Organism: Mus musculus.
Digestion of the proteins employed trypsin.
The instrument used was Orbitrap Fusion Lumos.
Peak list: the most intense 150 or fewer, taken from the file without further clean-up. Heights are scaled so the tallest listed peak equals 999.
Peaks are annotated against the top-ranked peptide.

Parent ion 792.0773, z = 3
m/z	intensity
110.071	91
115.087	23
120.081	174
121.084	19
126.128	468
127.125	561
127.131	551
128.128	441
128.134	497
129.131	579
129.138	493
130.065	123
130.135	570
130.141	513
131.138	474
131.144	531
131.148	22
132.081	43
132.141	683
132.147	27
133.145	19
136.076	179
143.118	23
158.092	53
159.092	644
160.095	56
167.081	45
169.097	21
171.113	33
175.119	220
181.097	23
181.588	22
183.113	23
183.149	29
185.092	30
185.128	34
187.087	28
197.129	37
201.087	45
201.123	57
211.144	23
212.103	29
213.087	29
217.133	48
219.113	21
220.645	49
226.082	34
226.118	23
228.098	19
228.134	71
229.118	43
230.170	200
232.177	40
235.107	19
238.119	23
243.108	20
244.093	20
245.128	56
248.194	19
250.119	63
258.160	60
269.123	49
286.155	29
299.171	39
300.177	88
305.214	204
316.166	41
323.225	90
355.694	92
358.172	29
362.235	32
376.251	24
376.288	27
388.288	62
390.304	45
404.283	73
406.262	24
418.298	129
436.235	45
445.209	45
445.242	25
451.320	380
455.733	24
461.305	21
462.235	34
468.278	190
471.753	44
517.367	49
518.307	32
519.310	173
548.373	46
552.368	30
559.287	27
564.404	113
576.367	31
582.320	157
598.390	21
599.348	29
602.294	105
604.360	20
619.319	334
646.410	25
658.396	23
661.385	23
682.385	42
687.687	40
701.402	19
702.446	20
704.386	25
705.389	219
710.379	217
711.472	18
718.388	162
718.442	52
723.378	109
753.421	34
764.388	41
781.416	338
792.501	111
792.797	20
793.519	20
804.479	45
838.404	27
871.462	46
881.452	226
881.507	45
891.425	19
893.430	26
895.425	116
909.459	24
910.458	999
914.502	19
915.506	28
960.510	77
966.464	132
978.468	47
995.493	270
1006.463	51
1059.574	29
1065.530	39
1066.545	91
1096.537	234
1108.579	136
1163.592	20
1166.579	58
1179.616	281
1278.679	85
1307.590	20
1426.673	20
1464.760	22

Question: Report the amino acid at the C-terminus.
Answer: R, arginine.

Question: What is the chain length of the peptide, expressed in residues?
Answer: The peptide has 17 residues.

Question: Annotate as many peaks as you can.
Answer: imm. F at 120.081, imm. F isotope at 121.084, tag reporter at 126.128, tag reporter at 127.125, tag reporter at 127.131, tag reporter at 128.128, tag reporter at 128.134, tag reporter at 129.131, tag reporter at 129.138, tag reporter at 130.135, tag reporter at 130.141, tag reporter at 131.138, tag reporter at 131.144, tag reporter at 131.148, tag reporter at 132.141, tag reporter at 132.147, tag reporter at 133.145, imm. Y at 136.076, int. VA-CO at 143.118, y1-NH3 at 158.092, imm. W at 159.092, imm. W isotope at 160.095, int. VA at 171.113, y1 at 175.119, int. AL at 185.128, int. VP at 197.129, int. AE at 201.087, int. PF-CO at 217.133, int. FA at 219.113, int. LN at 228.134, int. NQ at 243.108, int. PF at 245.128, int. WV-CO at 258.160, int. WV at 286.155, int. ALN at 299.171, cleaved tag at 305.214, int. PFA at 316.166, y3-NH3 at 358.172, int. PFAE at 445.209, int. ALNY at 462.235, b1 at 468.278, b2 at 582.320, y5-NH3 at 602.294, y5 at 619.319, a3 at 682.385, b3 at 710.379, y6 at 718.388, a4 at 753.421, b4-NH3 at 764.388, b4 at 781.416, y7 at 881.452, b5-NH3 at 893.430, b5 at 910.458, y8-NH3 at 978.468, y8 at 995.493, b6 at 1096.537, y9 at 1108.579, y10 at 1179.616, y11 at 1278.679, y12 at 1464.760

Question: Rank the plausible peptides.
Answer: [+304.2071]-YNQAEWVALNYVPFAER (confident, 99%)

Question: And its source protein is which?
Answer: Isoform 2 of Protein MON2 homolog (Mon2, Q80TL7-2), residues 1387 to 1403; number of other genes with the same peptide: 1.

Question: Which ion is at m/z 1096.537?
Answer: For m/z 1096.537, the assignment is b6: the first 6 residues (YNQAEW), charge 1+.